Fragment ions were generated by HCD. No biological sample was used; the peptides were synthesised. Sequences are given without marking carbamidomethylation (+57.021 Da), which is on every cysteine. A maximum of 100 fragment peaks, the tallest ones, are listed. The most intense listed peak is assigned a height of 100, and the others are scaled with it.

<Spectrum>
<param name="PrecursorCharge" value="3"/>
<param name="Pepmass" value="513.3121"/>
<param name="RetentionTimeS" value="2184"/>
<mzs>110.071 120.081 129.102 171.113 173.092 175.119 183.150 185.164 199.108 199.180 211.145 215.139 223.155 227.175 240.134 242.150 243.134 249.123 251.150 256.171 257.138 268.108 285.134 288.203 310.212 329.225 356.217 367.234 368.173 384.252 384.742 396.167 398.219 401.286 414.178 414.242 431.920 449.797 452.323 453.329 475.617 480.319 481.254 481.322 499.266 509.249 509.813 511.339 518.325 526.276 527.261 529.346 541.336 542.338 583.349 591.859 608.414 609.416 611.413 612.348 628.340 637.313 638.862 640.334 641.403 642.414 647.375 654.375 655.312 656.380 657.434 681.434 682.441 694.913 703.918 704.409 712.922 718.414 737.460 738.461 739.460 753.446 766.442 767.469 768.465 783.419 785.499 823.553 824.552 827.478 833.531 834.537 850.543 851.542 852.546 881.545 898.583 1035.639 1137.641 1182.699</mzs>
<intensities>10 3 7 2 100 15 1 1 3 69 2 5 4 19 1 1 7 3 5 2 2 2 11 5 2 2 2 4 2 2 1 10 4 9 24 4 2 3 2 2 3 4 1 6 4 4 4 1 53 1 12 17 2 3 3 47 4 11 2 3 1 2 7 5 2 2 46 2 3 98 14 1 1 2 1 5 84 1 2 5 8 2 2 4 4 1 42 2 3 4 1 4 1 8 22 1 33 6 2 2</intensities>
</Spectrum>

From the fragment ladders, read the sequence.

Given a precursor m/z of 513.3121 and a charge of 3+, the neutral mass equals 1536.914 Da.

y series | from C-terminus | start H2O + H+ (19.018):
y1 175.119: +156.101 = R
y2 288.203: +113.084 = L/I
y3 401.286: +113.083 = L/I
y4 529.346: +128.060 = Q
y6 785.499: +256.153 = a gap consistent with K + Q
y7 898.583: +113.084 = L/I
y8 1035.639: +137.056 = H
Taking the last y ion from MH+ leaves 502.28 = a stretch of undetermined residues

Beginning at a proton (1.007), read the b ions from the N-terminus:
b2 227.175: +226.168 = a gap consistent with L/I + L/I
b3 356.217: +129.042 = E
b ion 1137.641: +781.424 = a stretch of undetermined residues
The whole peptide (MH+ - H2O) lies 382.27 above the last b ion, matching a stretch of undetermined residues

Given the precursor mass, the b ion at 356.217 and the y ion at 1035.639 break bonds that are 147.07 apart: F

So far the sequence reads [gap 226.168]EFHL[gap 256.153]QLLR, with masses in place of the unread parts. Any L could be I.

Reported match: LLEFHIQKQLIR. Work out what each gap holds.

The gap of 226.168 is LL, calculated 226.168.
The gap of 256.153 is QK, calculated 256.154.
Whole peptide: calculated 1536.914 Da, measured 1536.914.

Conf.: confident
Annotated peaks: 656.380 y10²⁺; 712.922 y11²⁺; 199.180 a2; 518.325 y8²⁺; 591.859 y9²⁺; 647.375 y10-H2O²⁺; 785.499 y6; 898.583 y7; 414.178 int EFH; 227.175 b2; 529.346 y4; 175.119 y1; 527.261 int LEFH; 285.134 int FH; 396.167 int EFH-H2O; 110.071 Imm-H; 401.286 y3; 243.134 int LE; 1035.639 y8; 704.409 y11-NH3²⁺; 251.150 int HI; 288.203 y2; 215.139 int LE-CO; 398.219 int FHI; 223.155 int HI-CO; 768.465 y6-NH3; 509.813 y8-NH3²⁺; 449.797 y7²⁺; 475.617 y11³⁺; 120.081 Imm-F; 583.349 y9-NH3²⁺; 356.217 b3; 257.138 int FH-CO; 329.225 y5²⁺; 1137.641 b9; 384.742 y6-NH3²⁺; 703.918 y11-H2O²⁺; 526.276 int FHIQ; 242.150 int IQ; 511.339 y4-H2O